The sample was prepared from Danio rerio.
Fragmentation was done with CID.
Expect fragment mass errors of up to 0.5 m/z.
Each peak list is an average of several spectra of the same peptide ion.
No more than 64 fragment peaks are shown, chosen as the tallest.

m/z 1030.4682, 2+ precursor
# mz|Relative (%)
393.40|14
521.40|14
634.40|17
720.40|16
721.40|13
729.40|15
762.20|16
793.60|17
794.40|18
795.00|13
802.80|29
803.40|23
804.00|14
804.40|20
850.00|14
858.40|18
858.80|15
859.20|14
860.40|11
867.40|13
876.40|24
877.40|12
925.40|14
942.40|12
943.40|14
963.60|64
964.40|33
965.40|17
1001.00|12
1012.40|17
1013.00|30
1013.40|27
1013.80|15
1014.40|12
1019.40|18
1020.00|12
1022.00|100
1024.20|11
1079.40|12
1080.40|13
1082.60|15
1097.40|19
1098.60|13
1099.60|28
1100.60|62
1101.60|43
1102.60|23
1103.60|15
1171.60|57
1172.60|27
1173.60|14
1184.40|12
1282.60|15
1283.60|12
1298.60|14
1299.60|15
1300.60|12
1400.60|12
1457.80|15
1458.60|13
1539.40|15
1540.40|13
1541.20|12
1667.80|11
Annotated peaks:
393.40 y3 +SMR
521.40 y4 +Q
634.40 y5 +I
876.40 y7 +NQ
963.60 y8 +S
1100.60 y9 +H
1171.60 y10 +A
1299.60 y11 +Q
1400.60 y12 +T
1457.80 y13 +G
729.40 y13²⁺
867.40 y15²⁺ +EF
1097.40 b9
1184.40 b10 +S
1298.60 b11 +N
1667.80 b14 +QIQ
1082.60 y9-H2O
1282.60 y11-NH3
942.40 b8-H2O
1079.40 b9-H2O
1080.40 b9-NH3
858.40 y7-H2O or y15-H2O²⁺
943.40 b8-NH3 or b16²⁺
877.40 y7 M+1
964.40 y8 M+1
1098.60 b9 M+1
1101.60 y9 M+1
1172.60 y10 M+1
1283.60 y11-NH3 M+1
1300.60 y11 M+1
Candidates, best first: {"YYEFGTQAHSNQIQSMR": 0.99}
Modified residues: none
Elemental formula: C89H130N26O29S
Matched intensity: 49%
Stretches of unproven order: E3-F4, S15-R17